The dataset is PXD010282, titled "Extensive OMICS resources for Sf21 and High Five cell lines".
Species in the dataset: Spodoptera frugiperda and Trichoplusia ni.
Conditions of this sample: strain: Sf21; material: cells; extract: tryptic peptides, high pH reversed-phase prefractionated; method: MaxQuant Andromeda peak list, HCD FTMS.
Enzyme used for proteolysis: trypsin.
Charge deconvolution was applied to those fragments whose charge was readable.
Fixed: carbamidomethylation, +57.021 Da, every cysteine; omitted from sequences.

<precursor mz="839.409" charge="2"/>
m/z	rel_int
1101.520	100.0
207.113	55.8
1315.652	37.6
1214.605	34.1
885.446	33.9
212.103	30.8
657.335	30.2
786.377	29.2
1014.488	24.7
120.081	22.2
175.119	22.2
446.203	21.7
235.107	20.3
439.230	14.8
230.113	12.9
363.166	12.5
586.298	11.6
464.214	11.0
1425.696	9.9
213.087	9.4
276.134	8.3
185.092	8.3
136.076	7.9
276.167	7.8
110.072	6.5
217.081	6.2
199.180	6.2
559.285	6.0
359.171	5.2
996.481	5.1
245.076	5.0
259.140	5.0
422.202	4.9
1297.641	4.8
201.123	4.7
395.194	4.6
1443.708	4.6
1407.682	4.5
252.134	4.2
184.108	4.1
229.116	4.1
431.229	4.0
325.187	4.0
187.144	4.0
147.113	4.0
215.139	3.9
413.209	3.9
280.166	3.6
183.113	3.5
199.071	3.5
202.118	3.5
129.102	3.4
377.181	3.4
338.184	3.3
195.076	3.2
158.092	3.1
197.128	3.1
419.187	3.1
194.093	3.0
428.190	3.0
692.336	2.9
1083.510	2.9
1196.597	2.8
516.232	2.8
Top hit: SFQTLSEVEAFYTR
Estimated probability: 0.99
Modified residues: none; Elemental formula: C76H112N18O25; Explained intensity: 87%; Backbone bonds with an ion: 12 of 13; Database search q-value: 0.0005; Organism: Spodoptera frugiperda; Observed mass: 1676.803 Da; Termini: one end was not made by the enzyme; Residues the ladder does not order: S1-F2
Ion assignments: F immonium (120.081), Y immonium (136.076), y1-NH3 (158.092), y1 (175.119), internal LS-H2O (183.113), internal TL-CO (187.144), internal TL-H2O (197.128), internal SE-H2O (199.071), internal LS (201.123), internal QT-CO (202.118), a2 (207.113), internal QT-H2O (212.103), internal TL (215.139), internal SE (217.081), internal EV (229.116), internal QT (230.113), b2 (235.107), y2-NH3 (259.140), internal FQ (276.134), y2 (276.167), internal FQT-H2O (359.171), b3 (363.166), internal FQT (377.181), y3-NH3 (422.202), y3 (439.230), b4-H2O (446.203), b4 (464.214), b5-H2O (559.285), y4 (586.298), y5 (657.335), y6 (786.377), y7 (885.446), y8-H2O (996.481), y8 (1014.488), y9-H2O (1083.510), y9 (1101.520), y10-H2O (1196.597), y10 (1214.605), y11-H2O (1297.641), y11 (1315.652), y12-H2O (1425.696), y12 (1443.708)